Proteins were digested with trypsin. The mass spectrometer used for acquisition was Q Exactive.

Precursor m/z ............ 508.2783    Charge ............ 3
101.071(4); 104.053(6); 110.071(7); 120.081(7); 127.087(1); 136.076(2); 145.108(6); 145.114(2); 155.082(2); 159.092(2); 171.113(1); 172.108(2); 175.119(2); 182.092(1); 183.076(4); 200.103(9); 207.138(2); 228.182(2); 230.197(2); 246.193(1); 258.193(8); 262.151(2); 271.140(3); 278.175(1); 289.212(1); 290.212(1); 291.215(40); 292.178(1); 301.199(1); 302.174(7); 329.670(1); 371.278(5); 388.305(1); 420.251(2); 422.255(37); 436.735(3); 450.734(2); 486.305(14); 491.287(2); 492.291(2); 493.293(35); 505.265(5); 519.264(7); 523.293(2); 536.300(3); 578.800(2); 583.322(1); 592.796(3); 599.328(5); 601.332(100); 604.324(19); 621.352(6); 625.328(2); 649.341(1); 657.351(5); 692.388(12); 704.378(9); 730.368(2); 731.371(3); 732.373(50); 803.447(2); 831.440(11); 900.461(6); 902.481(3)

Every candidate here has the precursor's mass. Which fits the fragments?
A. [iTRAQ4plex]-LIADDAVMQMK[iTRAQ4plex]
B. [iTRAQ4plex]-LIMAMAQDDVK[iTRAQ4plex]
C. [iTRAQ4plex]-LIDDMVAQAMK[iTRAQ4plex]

C, that is, [iTRAQ4plex]-LIDDMVAQAMK[iTRAQ4plex].

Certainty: 99%
What each peak is: 291.215 (y1); 422.255 (y2); 493.293 (y3); 621.352 (y4); 692.388 (y5); 519.264 (y8++); 258.193 (b1); 371.278 (b2); 486.305 (b3); 601.332 (b4); 732.373 (b5); 831.440 (b6); 902.481 (b7); 604.324 (y4-NH3); 583.322 (b4-H2O); 230.197 (a1); 704.378 (a5); 803.447 (a6); 171.113 (internal-VA); 172.108 (internal-AQ-CO); 200.103 (internal-AQ); 271.140 (internal-AQA); 101.071 (Imm-Q); 104.053 (Imm-M); 145.108 (whole tag)